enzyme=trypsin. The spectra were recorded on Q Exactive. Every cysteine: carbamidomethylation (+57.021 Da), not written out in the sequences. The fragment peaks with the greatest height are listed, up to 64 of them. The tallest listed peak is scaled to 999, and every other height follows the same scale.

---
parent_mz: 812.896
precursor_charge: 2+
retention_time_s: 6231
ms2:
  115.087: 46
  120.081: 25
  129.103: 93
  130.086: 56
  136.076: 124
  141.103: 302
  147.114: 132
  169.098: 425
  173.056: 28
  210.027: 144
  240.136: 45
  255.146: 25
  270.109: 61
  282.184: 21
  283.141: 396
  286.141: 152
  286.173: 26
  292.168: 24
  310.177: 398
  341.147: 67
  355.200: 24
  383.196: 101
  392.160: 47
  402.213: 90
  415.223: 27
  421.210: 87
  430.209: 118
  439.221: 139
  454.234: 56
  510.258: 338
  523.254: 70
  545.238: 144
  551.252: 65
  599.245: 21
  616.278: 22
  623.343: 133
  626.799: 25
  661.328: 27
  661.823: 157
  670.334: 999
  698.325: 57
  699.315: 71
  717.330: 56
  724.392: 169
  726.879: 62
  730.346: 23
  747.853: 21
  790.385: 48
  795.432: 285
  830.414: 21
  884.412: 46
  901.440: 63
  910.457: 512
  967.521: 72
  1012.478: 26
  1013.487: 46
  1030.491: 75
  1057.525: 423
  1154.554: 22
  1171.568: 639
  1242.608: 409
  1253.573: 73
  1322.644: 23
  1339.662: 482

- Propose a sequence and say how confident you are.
  GDLPANFDATIAEYK
Probability correct: 99%

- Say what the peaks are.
  y(1) = 147.114 | y(2) = 310.177 | y(3) = 439.221 | y(4) = 510.258 | y(5) = 623.343 | y(6) = 724.392 | y(7) = 795.432 | y(8) = 910.457 | y(9) = 1057.525 | y(10) = 1171.568 | y(11) = 1242.608 | y(12) = 1339.662 | y(12) 2+ = 670.334 | y(13) 2+ = 726.879 | b(2) = 173.056 | b(3) = 286.141 | b(4) = 383.196 | b(5) = 454.234 | y(1)-H2O = 129.103 | y(1)-NH3 = 130.086 | y(2)-H2O = 292.168 | y(3)-H2O = 421.210 | y(12)-NH3 = 1322.644 | y(12)-H2O 2+ = 661.328 | y(12)-NH3 2+ = 661.823 | b(6)-NH3 = 551.252 | b(7)-NH3 = 698.325 | a(4) = 355.200 | int(PA-CO) = 141.103 | int(PA) = 169.098 | int(LPA) = 282.184 | int(PAN) = 283.141 | int(TIAE) = 415.223 | int(PANF) = 430.209 | int(PANFD) = 545.238 | int(PANFDA) = 616.278 | F immonium = 120.081 | Y immonium = 136.076